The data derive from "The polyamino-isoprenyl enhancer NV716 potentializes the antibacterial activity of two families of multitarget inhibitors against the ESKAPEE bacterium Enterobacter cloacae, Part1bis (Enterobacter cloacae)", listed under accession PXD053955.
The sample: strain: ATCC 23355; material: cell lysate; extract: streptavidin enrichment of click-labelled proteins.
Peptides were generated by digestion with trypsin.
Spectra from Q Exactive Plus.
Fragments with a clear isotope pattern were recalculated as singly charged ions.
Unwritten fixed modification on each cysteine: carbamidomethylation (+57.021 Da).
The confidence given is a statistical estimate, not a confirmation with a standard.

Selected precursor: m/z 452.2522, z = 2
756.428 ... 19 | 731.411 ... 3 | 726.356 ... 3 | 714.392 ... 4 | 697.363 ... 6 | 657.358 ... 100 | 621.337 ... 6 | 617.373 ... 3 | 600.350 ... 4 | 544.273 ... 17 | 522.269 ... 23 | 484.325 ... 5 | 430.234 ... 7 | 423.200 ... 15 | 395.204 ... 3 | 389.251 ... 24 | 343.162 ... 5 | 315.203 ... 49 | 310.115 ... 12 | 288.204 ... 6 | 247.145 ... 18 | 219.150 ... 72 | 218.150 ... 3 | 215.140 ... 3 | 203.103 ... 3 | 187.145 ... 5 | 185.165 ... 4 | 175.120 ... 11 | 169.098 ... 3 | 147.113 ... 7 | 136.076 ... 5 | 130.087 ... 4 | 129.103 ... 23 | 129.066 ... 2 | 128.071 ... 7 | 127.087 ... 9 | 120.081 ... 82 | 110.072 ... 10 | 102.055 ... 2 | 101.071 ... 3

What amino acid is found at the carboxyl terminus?
Lysine (K)

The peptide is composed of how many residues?
A total of 8 residues.

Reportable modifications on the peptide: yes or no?
No.

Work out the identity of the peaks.
Imm-F: 120.081
y1-H2O+: 129.103
y1-NH3+: 130.087
y1+: 147.113
int(PA): 169.098
y2+: 218.150
a2+: 219.150
b2+: 247.145
y3+: 315.203
int(LND): 343.162
y4+: 430.234
y5+: 544.273
y6+: 657.358
y7+: 756.428

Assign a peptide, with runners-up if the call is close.
FVLNDPAK (99%)

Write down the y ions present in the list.
y1, y2, y3, y4, y5, y6 and y7.

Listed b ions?
b2.

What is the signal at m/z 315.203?
m/z 315.203, ion y3+, the last 3 residues (PAK), charge 1+.

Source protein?
PTS trehalose transporter subunit IIBC (TUM16652_44280, A0ABD0BWI2), residues 35 to 42; it is shared, with other genes numbering 7.